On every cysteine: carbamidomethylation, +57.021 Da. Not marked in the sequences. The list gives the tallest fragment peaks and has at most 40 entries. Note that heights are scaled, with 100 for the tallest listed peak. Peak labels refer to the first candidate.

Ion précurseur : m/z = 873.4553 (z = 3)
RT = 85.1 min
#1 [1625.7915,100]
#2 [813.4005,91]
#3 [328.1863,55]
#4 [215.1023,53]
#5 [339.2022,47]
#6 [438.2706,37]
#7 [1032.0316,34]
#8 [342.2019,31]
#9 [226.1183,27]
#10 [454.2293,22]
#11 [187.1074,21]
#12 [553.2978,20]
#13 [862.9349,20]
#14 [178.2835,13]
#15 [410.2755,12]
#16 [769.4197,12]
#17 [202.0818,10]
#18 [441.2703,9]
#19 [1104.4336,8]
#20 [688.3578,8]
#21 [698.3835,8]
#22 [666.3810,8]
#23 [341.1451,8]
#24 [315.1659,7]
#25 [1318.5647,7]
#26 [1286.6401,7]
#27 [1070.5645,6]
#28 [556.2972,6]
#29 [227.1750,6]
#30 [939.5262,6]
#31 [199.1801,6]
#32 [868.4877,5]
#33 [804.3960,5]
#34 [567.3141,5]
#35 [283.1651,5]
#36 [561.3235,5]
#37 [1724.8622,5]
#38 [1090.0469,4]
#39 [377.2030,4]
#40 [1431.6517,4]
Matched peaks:
377.2030 → y3 +TEK
561.3235 → y5 +AL
698.3835 → y6 +H
769.4197 → y7 +A
868.4877 → y8 +V
939.5262 → y9 +A
1070.5645 → y10 +M
1286.6401 → y12 +SE
1625.7915 → y17
813.4005 → y17++
1724.8622 → y18 +V
862.9349 → y18++
1032.0316 → y21++ +PQL
215.1023 → b2 +N[+0.9840]V
328.1863 → b3 +L
441.2703 → b4 +L
556.2972 → b5 +D
804.3960 → y17-H2O++
187.1074 → a2
199.1801 → internal-LL-CO
226.1183 → internal-PQ
227.1750 → internal-LL
339.2022 → internal-PQL
341.1451 → internal-DPQ
342.2019 → internal-LLD
438.2706 → internal-PQLV
454.2293 → internal-LDPQ
Call: N[+0.9840]VLLDPQLVPGGGASEMAVAHALTEK
Match confidence: 95%
PTMs: deamidation on N1
Calculated monoisotopic mass: 2617.3422 Da
Precursor error: +0.7 ppm
Backbone bonds with an ion: 14 of 25
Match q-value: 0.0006
Source protein: T-complex protein 1 subunit gamma (CCT3, P49368)
Position in protein: 400-425
Observed mass: 2617.344 Da
Residues whose order the peaks leave open: N1-V2, P6-L8, P10-A14, S15-E16, A22-L23, T24-K26

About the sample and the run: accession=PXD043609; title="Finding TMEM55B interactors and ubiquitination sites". The sample comes from Homo sapiens. Sample details: strain: U2OS; material: cells; genotype: overexpression of TMEM55B-GFP; extract: GFP immunoprecipitation, gel bands. Protein digestion was performed with trypsin. Instrument: Orbitrap Fusion Lumos, HCD.